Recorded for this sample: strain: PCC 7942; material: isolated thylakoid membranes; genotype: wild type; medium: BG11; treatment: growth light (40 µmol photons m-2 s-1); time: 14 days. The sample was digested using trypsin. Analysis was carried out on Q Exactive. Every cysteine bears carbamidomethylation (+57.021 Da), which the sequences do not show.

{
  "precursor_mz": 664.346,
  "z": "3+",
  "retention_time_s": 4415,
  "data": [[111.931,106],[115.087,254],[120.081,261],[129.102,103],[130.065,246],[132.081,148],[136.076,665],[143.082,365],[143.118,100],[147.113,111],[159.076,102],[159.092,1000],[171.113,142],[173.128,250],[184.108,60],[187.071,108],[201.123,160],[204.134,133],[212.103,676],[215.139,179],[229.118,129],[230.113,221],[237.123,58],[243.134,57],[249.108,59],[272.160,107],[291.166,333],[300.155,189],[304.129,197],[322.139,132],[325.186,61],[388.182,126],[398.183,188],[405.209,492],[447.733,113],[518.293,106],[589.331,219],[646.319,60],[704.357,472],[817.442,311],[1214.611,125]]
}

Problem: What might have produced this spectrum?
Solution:
  AASLGTYLPNWLDAINSGK: 99%

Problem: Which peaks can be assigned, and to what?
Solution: 115.09 a(2), 129.10 y(1)-H2O, 136.08 imm. Y, 143.08 b(2), 143.12 int. LG-CO, 147.11 y(1), 159.08 int. AS, 159.09 imm. W, 171.11 int. LG, 173.13 int. SL-CO, 187.07 int. DA, 201.12 int. SL, 204.13 y(2), 212.10 b(3)-H2O, 229.12 int. LD, 230.11 b(3), 272.16 int. ASL, 291.17 y(3), 300.16 int. LDA, 304.13 int. GTY-H2O, 322.14 int. GTY, 325.19 b(4)-H2O, 388.18 y(4)-NH3, 398.18 int. PNW, 405.21 y(4), 518.29 y(5), 589.33 y(6), 646.32 b(7)-H2O, 704.36 y(7), 817.44 y(8), 1214.61 y(11)

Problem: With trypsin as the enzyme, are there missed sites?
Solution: Count: 0.

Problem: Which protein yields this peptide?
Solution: Photosystem I P700 chlorophyll a apoprotein A2 (psaB, Q31LJ1), residues 487 to 505.

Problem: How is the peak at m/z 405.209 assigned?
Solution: The annotation at m/z 405.209 is y(4), which stands for the last 4 residues (NSGK), charge 1+.